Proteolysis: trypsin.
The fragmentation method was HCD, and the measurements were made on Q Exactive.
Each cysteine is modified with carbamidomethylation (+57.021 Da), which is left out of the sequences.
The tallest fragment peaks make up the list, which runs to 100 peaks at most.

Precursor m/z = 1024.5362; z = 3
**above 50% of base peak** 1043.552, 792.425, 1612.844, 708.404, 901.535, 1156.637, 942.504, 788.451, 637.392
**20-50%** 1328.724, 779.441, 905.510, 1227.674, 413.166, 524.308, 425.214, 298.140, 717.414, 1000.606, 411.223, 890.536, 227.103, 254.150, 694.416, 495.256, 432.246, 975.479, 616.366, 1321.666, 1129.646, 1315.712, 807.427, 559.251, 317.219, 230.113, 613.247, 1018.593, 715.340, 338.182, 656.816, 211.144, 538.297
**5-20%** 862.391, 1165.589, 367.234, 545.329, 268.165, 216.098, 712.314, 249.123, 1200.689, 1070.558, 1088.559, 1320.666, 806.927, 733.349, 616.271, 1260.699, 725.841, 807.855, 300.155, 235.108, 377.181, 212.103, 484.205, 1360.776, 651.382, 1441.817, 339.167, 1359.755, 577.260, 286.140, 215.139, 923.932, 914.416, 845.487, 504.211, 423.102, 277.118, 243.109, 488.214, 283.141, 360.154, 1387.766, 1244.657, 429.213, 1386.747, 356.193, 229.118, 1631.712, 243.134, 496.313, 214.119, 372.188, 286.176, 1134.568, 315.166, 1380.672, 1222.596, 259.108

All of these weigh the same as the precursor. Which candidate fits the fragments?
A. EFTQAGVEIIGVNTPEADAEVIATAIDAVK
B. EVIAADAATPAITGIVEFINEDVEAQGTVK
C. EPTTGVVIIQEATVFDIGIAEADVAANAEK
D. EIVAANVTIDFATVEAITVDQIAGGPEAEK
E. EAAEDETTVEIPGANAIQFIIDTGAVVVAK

A, namely EFTQAGVEIIGVNTPEADAEVIATAIDAVK. Matched ions (b and y): 21 for A, 1 for B, 1 for C, 2 for D and 2 for E.

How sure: very strong, 99%
Marked peaks:
317.219,y_3
432.246,y_4
545.329,y_5
616.366,y_6
717.414,y_7
788.451,y_8
901.535,y_9
1000.606,y_10
1129.646,y_11
1200.689,y_12
1315.712,y_13
1386.747,y_14
1612.844,y_16
806.927,y_16++
277.118,b_2
577.260,b_5
733.349,b_7
862.391,b_8
975.479,b_9
1088.559,b_10
1244.657,b_12
259.108,b_2-H2O
360.154,b_3-H2O
488.214,b_4-H2O
559.251,b_5-H2O
616.271,b_6-H2O
715.340,b_7-H2O
1070.558,b_10-H2O
249.123,a_2
268.165,IAT-H2O internal
286.140,GVE internal
286.176,IAT internal
298.140,PEA internal
300.155,AEV internal
315.166,VNT internal
356.193,QAGV internal
372.188,GVNT internal
377.181,FTQ internal
413.166,PEAD internal
484.205,PEADA internal
613.247,PEADAE internal
807.427,y_16++ isotope